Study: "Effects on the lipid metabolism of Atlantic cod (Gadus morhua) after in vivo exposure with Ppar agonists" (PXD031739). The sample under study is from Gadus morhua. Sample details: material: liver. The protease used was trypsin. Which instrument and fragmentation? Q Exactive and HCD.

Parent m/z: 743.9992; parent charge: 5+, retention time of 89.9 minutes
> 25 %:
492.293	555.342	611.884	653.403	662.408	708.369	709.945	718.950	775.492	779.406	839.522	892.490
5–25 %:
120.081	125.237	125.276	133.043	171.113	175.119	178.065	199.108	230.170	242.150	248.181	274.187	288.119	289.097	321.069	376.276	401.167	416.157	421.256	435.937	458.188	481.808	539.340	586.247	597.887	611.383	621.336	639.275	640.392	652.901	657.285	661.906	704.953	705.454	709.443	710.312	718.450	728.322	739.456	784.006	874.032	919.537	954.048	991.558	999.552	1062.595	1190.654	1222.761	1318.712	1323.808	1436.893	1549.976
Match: (+229.16)-K(+229.16)VFEFLTLLQC(+57.02)C(+57.02)PTSDGAGAAVLASEAFVR, probability 0.99
Mods: a TMT 6/10/11-plex tag on the N-terminus, a TMT 6/10/11-plex tag on K1, carbamidomethylation on C11 and carbamidomethylation on C12; Molecular formula: C161[13C]8H269N39[15N]2O48S2; Bond coverage: 21 of 29; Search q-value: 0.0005; Protein: Sterol carrier protein 2 (scp2a, A0A8C5AW63); Protein's organism: Gadus morhua; Observed mass: 3714.960 Da
Identified fragments: y1 175.12, y2 274.19, y3 421.26, y4 492.29, y5 621.34, y6 708.37, y7 779.41, y8 892.49, y9 991.56, y10 1062.60, y12 1190.65, y14 1318.71, b4++ 481.81, b5++ 555.34, b6 1222.76, b6++ 611.88, b7 1323.81, b7++ 662.41, b8 1436.89, b8++ 718.95, b9 1549.98, b9++ 775.49, b10++ 839.52, b11++ 919.54, b12++ 999.55, b7-H2O++ 653.40, b8-H2O++ 709.95, int AV 171.11, int PT 199.11, int LQ 242.15, int ASE 288.12, int QC(+57.02) 289.10, int C(+57.02)C(+57.02) 321.07, int PTSD 401.17, int PTSDG 458.19, immonium F 120.08, immonium C(cam) 133.04, intact tag 230.17